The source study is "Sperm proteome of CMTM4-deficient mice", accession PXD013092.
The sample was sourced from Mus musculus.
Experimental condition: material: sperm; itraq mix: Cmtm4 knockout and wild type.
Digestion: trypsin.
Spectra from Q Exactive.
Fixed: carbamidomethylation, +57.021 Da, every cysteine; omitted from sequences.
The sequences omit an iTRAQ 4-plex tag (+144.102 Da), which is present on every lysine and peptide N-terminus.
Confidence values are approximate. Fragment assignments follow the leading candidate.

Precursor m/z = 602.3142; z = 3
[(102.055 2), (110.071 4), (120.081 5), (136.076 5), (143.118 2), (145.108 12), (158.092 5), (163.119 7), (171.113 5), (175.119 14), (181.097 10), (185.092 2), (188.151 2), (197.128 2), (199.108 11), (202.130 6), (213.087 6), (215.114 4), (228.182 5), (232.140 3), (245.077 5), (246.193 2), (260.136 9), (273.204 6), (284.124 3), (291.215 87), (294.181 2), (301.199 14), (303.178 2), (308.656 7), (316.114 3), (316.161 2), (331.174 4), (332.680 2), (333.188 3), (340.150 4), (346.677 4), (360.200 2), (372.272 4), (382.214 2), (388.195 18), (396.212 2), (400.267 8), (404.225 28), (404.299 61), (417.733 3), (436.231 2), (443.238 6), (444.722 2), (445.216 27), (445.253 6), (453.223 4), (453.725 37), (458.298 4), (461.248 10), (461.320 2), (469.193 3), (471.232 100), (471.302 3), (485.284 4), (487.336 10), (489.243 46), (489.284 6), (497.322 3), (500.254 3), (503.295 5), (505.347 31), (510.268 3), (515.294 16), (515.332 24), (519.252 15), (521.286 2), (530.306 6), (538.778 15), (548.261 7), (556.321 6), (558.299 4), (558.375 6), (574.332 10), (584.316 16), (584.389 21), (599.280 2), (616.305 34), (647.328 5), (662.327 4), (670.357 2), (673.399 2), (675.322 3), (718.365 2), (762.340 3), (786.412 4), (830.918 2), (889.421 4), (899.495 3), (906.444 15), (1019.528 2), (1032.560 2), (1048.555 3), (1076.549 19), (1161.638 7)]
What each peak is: y1 at 175.119; y2 at 232.140; y3 at 333.188; y4 at 404.225; y5 at 519.252; y6 at 616.305; y6++ at 308.656; y8 at 786.412; y9 at 899.495; b4++ at 346.677; b5++ at 396.212; b6 at 906.444; b6++ at 453.725; b7 at 1019.528; b7++ at 510.268; b8 at 1076.549; b8++ at 538.778; y1-NH3 at 158.092; y2-NH3 at 215.114; y3-NH3 at 316.161; y6-NH3 at 599.280; b4-NH3 at 675.322; b6-NH3 at 889.421; b6-H2O++ at 444.722; b6-NH3++ at 445.216; a8 at 1048.555; internal PDA at 284.124; E immonium at 102.055; F immonium at 120.081; cleaved tag at 145.108
Suggested sequence: FDREVDIGIPDATGR, probability 98%
Mods: only the fixed ones; Chemical formula: C75[13C]3H125N22[15N]O26; Intensity explained: 29%; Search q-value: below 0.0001; From protein: Transitional endoplasmic reticulum ATPase (Vcp, Q01853); Observed mass: 1803.921 Da